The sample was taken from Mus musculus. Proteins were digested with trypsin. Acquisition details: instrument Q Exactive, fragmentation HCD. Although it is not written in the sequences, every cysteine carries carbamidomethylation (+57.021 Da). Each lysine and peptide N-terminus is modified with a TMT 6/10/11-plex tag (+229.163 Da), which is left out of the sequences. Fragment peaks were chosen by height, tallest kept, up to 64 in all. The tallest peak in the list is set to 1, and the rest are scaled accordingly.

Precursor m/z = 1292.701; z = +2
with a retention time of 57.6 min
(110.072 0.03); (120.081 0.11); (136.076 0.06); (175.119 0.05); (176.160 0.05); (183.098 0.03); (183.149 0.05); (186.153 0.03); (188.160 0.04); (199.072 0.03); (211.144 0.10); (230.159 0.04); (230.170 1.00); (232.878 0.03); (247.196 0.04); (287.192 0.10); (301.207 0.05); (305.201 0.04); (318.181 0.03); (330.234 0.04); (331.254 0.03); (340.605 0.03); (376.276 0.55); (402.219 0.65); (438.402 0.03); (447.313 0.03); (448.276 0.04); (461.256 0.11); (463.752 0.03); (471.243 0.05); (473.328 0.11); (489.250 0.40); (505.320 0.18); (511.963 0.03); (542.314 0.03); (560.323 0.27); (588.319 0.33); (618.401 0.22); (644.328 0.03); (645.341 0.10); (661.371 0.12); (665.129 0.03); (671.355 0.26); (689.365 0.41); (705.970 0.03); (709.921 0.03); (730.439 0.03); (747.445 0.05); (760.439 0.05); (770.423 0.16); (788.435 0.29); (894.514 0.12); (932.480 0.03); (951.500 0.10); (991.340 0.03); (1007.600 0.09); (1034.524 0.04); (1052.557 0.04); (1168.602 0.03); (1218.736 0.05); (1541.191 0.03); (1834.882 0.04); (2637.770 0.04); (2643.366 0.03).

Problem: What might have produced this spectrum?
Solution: GDSVTVYTSGGNPILFELEK - secure, 99%

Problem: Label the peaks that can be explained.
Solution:
- 120.081: immonium F
- 136.076: immonium Y
- 183.149: internal PI-CO
- 211.144: internal PI
- 230.170: tag ion
- 287.192: b1
- 376.276: y1
- 402.219: b2
- 461.256: a3
- 471.243: b3-H2O
- 489.250: b3
- 505.320: y2
- 560.323: a4
- 588.319: b4
- 618.401: y3
- 661.371: a5
- 671.355: b5-H2O
- 689.365: b5
- 747.445: y4
- 760.439: a6
- 770.423: b6-H2O
- 788.435: b6
- 894.514: y5
- 951.500: b7
- 1007.600: y6
- 1052.557: b8